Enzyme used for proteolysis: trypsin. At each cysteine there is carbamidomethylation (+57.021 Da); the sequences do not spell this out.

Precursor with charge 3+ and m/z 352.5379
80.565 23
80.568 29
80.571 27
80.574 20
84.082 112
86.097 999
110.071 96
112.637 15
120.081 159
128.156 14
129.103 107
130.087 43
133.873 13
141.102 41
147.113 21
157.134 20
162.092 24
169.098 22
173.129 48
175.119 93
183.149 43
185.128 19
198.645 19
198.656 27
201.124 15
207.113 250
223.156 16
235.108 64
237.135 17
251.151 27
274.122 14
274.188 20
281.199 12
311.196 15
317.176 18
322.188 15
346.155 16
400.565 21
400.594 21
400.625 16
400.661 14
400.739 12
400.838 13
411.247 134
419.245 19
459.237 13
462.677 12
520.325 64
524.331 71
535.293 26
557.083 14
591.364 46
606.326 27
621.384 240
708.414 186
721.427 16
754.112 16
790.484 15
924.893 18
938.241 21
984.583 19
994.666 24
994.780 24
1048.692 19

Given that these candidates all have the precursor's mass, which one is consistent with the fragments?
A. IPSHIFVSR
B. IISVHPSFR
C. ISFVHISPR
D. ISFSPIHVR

Result: D, ISFSPIHVR. Looking at matched b and y ions, we get 2 for A, 2 for B, 3 for C and 8 for D.

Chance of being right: 99%
Fragment ions:
175.119	y1
274.188	y2
411.247	y3
524.331	y4
621.384	y5
311.196	y5(2+)
708.414	y6
201.124	b2
419.245	y7-H2O(2+)
173.129	a2
207.113	int. SF-CO
223.156	int. IH-CO
235.108	int. SF
237.135	int. HV
251.151	int. IH
86.097	L/I immonium
110.071	H immonium
120.081	F immonium